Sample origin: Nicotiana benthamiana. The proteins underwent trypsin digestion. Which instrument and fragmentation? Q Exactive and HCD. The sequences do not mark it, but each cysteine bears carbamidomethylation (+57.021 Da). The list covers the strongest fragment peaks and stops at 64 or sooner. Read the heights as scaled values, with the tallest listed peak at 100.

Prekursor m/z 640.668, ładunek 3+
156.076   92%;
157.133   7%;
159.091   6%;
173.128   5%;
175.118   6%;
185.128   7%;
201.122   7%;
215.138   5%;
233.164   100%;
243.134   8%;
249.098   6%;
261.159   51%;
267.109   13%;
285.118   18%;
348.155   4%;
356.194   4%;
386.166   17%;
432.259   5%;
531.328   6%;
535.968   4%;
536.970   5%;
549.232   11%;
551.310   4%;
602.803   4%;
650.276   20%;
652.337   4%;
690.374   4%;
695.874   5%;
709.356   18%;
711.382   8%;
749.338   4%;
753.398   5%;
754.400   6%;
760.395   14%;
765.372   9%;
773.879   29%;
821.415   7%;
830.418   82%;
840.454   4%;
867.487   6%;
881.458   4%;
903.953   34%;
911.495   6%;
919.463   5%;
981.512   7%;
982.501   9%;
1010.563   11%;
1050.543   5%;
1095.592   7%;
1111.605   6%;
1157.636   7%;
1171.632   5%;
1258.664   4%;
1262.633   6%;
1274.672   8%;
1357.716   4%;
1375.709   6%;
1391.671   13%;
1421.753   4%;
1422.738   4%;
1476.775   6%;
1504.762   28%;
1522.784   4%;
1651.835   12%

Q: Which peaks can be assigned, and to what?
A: 156.076: y(1) +H; 285.118: y(2) +E; 386.166: y(3) +T; 549.232: y(4) +Y; 650.276: y(5) +T; 749.338: y(6) +V; 602.803: y(10)++; 652.337: y(11)++ +V; 709.356: y(12)++ +N; 773.879: y(13)++ +E; 830.418: y(14)++ +L; 903.953: y(15)++ +F; 261.159: b(2) +IF; 267.109: y(2)-H2O; 821.415: y(14)-H2O++; 233.164: a(2); 173.128: internal-VT-CO; 201.122: internal-VT; 215.138: internal-LE-CO; 243.134: internal-LE

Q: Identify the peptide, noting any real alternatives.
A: IFLENVIRDAVTYTEH
ID confidence: very high
Close rivals: n/a

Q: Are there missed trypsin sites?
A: The number of missed sites is 1: after R8.

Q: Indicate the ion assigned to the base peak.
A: The m/z 233.164 peak is a(2), meaning the first 2 residues (IF), charge 1+, minus CO.